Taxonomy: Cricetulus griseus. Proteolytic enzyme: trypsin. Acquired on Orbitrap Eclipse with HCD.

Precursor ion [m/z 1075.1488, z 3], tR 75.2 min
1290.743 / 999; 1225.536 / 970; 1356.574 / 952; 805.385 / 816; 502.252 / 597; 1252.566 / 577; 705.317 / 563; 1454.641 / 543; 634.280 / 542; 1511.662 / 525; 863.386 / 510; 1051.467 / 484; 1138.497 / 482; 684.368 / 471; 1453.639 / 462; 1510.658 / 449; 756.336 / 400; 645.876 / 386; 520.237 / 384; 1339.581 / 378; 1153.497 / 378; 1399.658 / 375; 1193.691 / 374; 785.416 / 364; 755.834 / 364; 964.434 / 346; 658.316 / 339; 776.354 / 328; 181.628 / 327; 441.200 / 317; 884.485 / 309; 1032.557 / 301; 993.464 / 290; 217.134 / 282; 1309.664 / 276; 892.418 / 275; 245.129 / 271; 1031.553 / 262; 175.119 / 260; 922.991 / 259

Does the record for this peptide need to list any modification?
Reportable modification: yes; carbamidomethylation on C10.

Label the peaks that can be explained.
y5+ 520.237
y6+ +N 634.280
y7+ +A 705.317
y8+ +A 776.354
y9+ +S 863.386
y10+ +T 964.434
y11+ +S 1051.467
y12+ +S 1138.497
y13+ +S 1225.536
y14+ +M 1356.574
b6+ 658.316
b7+ +F 805.385
b8+ +S 892.418
b9+ +T 993.464
b10+ +C[+57.0215] 1153.497
b11+ +V 1252.566
b13+ +SN 1453.639
b14+ +G 1510.658
b14++ 755.834
internal PF-CO 217.134
internal PF 245.129
b14++ 13C 756.336
b13+ 13C 1454.641
b14+ 13C 1511.662

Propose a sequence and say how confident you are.
RGSDELFSTC[+57.0215]VSNGPFIMSSSTSAANGNDSK
Reliability: 0.99
Probably co-isolated: AAYPDLDNPPLVVTPSQQPK, charge 2, m/z 1075.56; its peaks: y6+ 684.368, y7+ 785.416, y8+ 884.485, y11+ 1193.691, y12+ 1290.743